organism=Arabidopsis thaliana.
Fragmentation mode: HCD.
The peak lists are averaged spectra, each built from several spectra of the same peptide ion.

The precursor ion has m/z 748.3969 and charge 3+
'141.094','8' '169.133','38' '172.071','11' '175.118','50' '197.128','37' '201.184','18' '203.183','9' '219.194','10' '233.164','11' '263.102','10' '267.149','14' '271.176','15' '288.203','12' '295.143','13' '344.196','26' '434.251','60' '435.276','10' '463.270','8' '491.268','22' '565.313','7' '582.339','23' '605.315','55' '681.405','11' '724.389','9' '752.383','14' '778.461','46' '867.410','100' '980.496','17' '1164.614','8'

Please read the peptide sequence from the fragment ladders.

Neutral mass 2242.169 Da (precursor m/z 748.3969, 3+).

The y ladder begins at 19.018 (water plus a proton) and is read from the C-terminus:
y1 175.118: +156.100 = R
y2 288.203: +113.085 = L/I
y3 435.276: +147.073 = F
y4 582.339: +147.063 = F
y5 681.405: +99.066 = V
y6 778.461: +97.056 = P
y? 1164.614: +386.153 = residues left unassigned
Last y ion to MH+: 1078.56 = residues left unassigned

From a start of one proton (1.007), the b ions read from the N-terminal end:
b1 434.251: +433.244 = E with the terminal +304.21
b2 491.268: +57.017 = G
b3 605.315: +114.047 = N
b4 752.383: +147.068 = F
b5 867.410: +115.027 = D
b6 980.496: +113.086 = L/I

The complement of y 1164.614 lies 99.07 from b 980.496: V

Sequence with mass gaps: (itraq8)-EGNFDLV<gap 386.153>PVFFLR. L is written for L/I.

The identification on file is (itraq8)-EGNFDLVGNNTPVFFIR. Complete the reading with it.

386.153: GNNT, 386.155 by calculation
The whole peptide comes to 2242.169 Da, against 2242.169 measured.

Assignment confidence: high, 99%
Identified fragments: y1 (175.118), y2 (288.203), y3 (435.276), y4 (582.339), y5 (681.405), y6 (778.461), y10 (1164.614), b1 (434.251), b2 (491.268), b3 (605.315), b4 (752.383), b5 (867.410), b6 (980.496), y2-NH3 (271.176), y4-NH3 (565.313), a2 (463.270), a4 (724.389), internal-PV-CO (169.133), internal-GN (172.071), internal-PV (197.128), internal-FD (263.102), internal-FF-CO (267.149), internal-FF (295.143), internal-PVF (344.196)